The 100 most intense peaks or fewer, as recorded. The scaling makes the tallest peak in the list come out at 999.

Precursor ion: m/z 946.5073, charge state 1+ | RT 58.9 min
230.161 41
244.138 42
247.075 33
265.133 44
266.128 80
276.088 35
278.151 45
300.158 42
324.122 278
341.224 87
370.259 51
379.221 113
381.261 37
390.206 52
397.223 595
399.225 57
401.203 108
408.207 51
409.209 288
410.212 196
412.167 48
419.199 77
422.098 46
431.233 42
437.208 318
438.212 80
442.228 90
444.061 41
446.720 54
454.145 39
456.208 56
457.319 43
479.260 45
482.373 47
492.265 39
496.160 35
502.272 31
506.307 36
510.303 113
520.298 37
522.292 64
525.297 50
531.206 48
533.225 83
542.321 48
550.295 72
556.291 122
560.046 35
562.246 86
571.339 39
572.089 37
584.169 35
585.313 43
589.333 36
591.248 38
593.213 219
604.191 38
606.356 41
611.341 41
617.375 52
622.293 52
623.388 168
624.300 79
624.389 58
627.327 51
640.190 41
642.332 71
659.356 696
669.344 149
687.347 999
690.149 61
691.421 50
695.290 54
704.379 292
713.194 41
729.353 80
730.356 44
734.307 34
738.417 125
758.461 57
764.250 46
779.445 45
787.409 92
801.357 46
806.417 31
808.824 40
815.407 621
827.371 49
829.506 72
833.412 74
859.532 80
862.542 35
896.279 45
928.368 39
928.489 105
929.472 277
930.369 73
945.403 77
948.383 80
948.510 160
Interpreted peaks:
687.347  b6
659.356  a6
815.407  b7
397.223  y3
437.208  b4
704.379  internal PDLLHQ
409.209  a4
324.122  b3
929.472  p-NH3
623.388  y5
669.344  b6-H2O
738.417  y6
510.303  y4
928.489  p-H2O
787.409  a7
266.128  internal HQ
438.212  b4 isotope
419.199  b4-H2O
550.295  b5
522.292  a5
624.389  y5 isotope
479.260  internal DLLH
606.356  y5-NH3
Candidate peptides:
* (-17.03)-QPDLLHQL (high)
Modifications: cyclisation to pyroglutamate on the N-terminus; Mass error: +8.5 ppm; Bond coverage: 6 of 7; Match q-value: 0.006; Neutral mass: 945.500 Da; Order taken from the database: Q1-P2

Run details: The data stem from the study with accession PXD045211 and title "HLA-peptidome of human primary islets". Sample origin: Homo sapiens. Recorded for this sample: material: pancreatic islets; clinical group: non-diabetic donor; treatment: none (untreated); extract: HLA class I-bound peptides (W6/32 immunoprecipitation). The samples were not digested with a protease. Recorded on timsTOF SCP.